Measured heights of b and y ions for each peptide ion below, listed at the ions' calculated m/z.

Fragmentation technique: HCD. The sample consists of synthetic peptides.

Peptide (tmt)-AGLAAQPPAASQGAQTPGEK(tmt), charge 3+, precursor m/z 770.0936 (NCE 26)
301.207	2	b1
330.200	15	y4++
376.276	7	y1
380.724	4	y5++
444.753	1	y6++
471.313	2	b3
505.318	1	y2
508.782	4	y8++
542.350	5	b4
562.340	4	y3
613.387	8	b5
616.328	2	y10++
659.393	87	y4
741.446	100	b6
760.440	25	y5
784.418	33	y14++
838.498	3	b7
888.499	11	y6
959.536	4	y7
1006.588	8	b9
1016.557	14	y8
1077.625	13	b10
1144.616	2	y9
1164.657	6	b11
1231.648	3	y10
1292.716	5	b12
1349.737	3	b13
1420.775	5	b14
1548.833	2	b15
1649.881	2	b16

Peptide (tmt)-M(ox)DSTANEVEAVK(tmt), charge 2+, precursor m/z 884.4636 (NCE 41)
376.276	100	y1
377.206	5	b1
475.344	41	y2
492.233	6	b2
546.381	54	y3
579.265	4	b3
675.424	34	y4
680.312	4	b4
751.349	4	b5
774.492	19	y5
865.392	4	b6
903.535	7	y6
994.435	6	b7
1017.578	10	y7
1088.615	18	y8
1093.503	1	b8
1189.663	6	y9
1222.546	2	b9
1276.695	7	y10
1391.722	5	y11

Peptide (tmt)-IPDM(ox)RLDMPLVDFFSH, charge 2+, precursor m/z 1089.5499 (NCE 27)
156.077	41	y1
243.109	36	y2
343.254	100	b1
390.177	18	y3
537.246	44	y4
555.334	82	b3
652.273	29	y5
751.341	8	y6
812.387	9	y13++
821.431	51	b12++
894.965	15	b13++
918.426	43	y15++
961.478	26	y8
968.499	40	b14++
1012.015	62	b15++
1086.582	42	b7
1092.518	46	y9
1217.622	11	b8
1623.766	18	y13
1641.854	16	b12
1835.845	7	y15

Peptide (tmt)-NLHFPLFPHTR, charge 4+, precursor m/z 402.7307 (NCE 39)
175.119	19	y1
207.116	9	y3++
255.643	14	y4++
276.167	21	y2
297.682	49	b3++
329.177	2	y5++
344.213	83	b1
371.216	27	b4++
413.226	29	y3
419.742	8	b5++
434.245	2	y7++
457.297	100	b2
476.284	4	b6++
510.278	68	y4
594.356	38	b3
657.347	29	y5
741.424	11	b4
770.431	17	y6
867.484	3	y7

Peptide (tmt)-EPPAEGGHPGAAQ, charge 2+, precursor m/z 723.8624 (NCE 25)
147.076	1	y1
218.114	1	y2
359.213	42	b1
443.225	100	y5
456.266	2	b2
502.754	16	b8++
544.760	13	y12++
551.280	3	b9++
579.791	12	b10++
580.284	7	y6
615.309	44	b11++
624.355	1	b4
650.828	73	b12++
694.327	6	y8
753.398	7	b5
810.419	1	b6
823.369	1	y9
867.441	6	b7
1004.500	58	b8
1088.512	22	y12

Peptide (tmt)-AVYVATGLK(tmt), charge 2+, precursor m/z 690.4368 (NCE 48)
301.207	100	b1
376.276	35	y1
400.276	72	b2
489.360	7	y2
546.381	13	y3
563.339	50	b3
647.429	10	y4
662.407	18	b4
718.466	8	y5
733.445	9	b5
817.534	3	y6
834.492	2	b6
891.514	2	b7
980.598	2	y7

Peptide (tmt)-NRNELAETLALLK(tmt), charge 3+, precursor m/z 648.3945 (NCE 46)
250.661	8	b2++
307.682	11	b3++
344.213	7	b1
372.204	63	b4++
376.276	100	y1
428.746	23	b5++
464.264	28	b6++
489.360	72	y2
500.314	6	b2
528.785	61	b7++
579.309	40	b8++
602.444	34	y3
614.357	5	b3
635.851	17	b9++
671.370	10	b10++
673.481	34	y4
743.400	15	b4
786.565	6	y5
856.484	9	b5
887.613	4	y6
927.521	7	b6
1056.564	17	b7
1157.611	9	b8
1270.695	5	b9
1341.732	5	b10

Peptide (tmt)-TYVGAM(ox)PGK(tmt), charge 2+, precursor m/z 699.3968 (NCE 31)
331.218	34	b1
376.276	14	y1
494.281	52	b2
530.350	100	y3
593.350	64	b3
650.371	26	b4
677.385	20	y4
721.408	40	b5
748.422	6	y5
805.444	41	y6
868.444	34	b6
904.512	18	y7
1067.576	17	y8

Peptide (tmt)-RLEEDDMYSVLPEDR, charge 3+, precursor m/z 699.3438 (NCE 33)
175.119	37	y1
258.624	3	y4++
290.146	20	y2
379.224	4	b4++
436.737	41	b5++
494.251	100	b6++
516.241	51	y4
559.771	25	b7++
629.325	26	y5
641.303	20	b8++
684.819	39	b9++
728.394	16	y6
734.353	14	b10++
790.895	8	b11++
815.426	38	y7
978.489	15	y8
987.494	17	b6
1109.530	14	y9
1118.535	8	b7
1224.557	8	y10
1281.598	4	b8
1368.630	3	b9

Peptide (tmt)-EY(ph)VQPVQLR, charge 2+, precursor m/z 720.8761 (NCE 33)
175.119	100	y1
288.203	27	y2
359.213	41	b1
416.262	39	y3
515.330	3	y4
602.242	25	b2
612.383	67	y5
701.311	38	b3
740.441	16	y6
829.369	96	b4
839.510	10	y7
926.422	3	b5
1025.491	27	b6
1082.539	14	y8
1153.549	12	b7
1266.633	13	b8

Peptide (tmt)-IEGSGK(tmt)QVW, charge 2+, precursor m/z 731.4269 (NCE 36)
205.097	4	y1
304.166	2	y2
343.254	37	b1
472.297	40	b2
515.818	25	b6++
529.318	11	b3
579.848	100	b7++
616.350	13	b4
629.382	61	b8++
673.372	8	b5
789.482	5	y4
846.503	14	y5
933.536	13	y6
990.557	32	y7
1119.600	45	y8
1158.688	1	b7

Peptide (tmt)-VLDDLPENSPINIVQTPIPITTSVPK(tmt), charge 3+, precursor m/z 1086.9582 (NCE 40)
329.239	9	b1
376.276	11	y1
442.323	6	b2
473.328	100	y2
557.350	11	b3
572.397	6	y3
659.429	7	y4
672.377	54	b4
760.477	7	y5
785.461	61	b5
861.524	13	y6
882.513	1	b6
1011.556	13	b7
1071.661	18	y8
1125.599	15	b8
1212.631	21	b9
1281.798	7	y10
1309.684	1	b10
1422.768	3	b11
1536.811	5	b12
1649.895	2	b13
1748.963	2	b14

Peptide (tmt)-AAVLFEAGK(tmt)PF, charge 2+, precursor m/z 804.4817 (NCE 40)
263.139	14	y2
301.207	56	b1
372.244	100	b2
471.313	91	b3
584.397	52	b4
620.397	5	y3
673.416	16	b9++
677.418	12	y4
731.465	21	b5
748.456	14	y5
860.508	24	b6
877.498	6	y6
931.545	10	b7
988.567	7	b8
1024.567	8	y7
1137.651	4	y8
1236.719	2	y9
1307.756	2	y10

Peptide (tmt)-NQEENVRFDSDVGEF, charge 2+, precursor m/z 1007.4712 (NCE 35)
166.086	6	y1
344.213	19	b1
472.272	10	b2
550.288	11	b7++
601.314	16	b3
623.823	3	b8++
681.336	55	b9++
724.852	4	b10++
730.357	14	b4
782.365	100	b11++
831.900	5	b12++
844.400	20	b5
860.410	9	b13++
924.932	17	b14++
943.468	15	b6
1071.474	3	y9
1099.569	1	b7
1170.543	2	y10
1284.585	4	y11
1361.665	2	b9
1413.628	3	y12
1542.671	3	y13
1563.724	2	b11
1670.729	1	y14